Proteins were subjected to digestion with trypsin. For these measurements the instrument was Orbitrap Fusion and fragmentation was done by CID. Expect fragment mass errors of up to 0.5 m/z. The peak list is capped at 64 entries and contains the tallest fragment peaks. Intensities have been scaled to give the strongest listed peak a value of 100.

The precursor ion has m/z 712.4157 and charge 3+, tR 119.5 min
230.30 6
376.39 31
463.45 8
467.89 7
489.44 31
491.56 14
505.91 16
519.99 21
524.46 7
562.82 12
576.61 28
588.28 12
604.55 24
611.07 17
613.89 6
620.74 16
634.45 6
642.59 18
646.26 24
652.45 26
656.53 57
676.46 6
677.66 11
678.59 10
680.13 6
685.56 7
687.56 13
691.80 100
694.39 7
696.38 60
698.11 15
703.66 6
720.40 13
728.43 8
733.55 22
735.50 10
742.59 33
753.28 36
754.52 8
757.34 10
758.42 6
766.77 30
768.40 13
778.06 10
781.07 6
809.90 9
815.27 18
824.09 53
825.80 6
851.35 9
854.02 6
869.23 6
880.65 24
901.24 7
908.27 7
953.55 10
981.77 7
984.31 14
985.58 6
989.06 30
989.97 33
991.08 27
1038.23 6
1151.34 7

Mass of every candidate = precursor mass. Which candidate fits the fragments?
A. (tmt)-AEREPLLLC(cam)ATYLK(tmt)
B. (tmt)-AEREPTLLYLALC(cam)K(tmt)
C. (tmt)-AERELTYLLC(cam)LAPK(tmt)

A ((tmt)-AEREPLLLC(cam)ATYLK(tmt)). b and y ions matched in the spectrum: 15 for A, 3 for B and 2 for C.

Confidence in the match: 99%
Explained peaks: y1 = 376.39, b6^2+ = 463.45, y2 = 489.44, b7^2+ = 519.99, b8^2+ = 576.61, y3-H2O = 634.45, y3 = 652.45, b9^2+ = 656.53, b10^2+ = 691.80, b11-H2O^2+ = 733.55, y4-H2O = 735.50, b11^2+ = 742.59, y4 = 753.28, b12^2+ = 824.09, b13^2+ = 880.65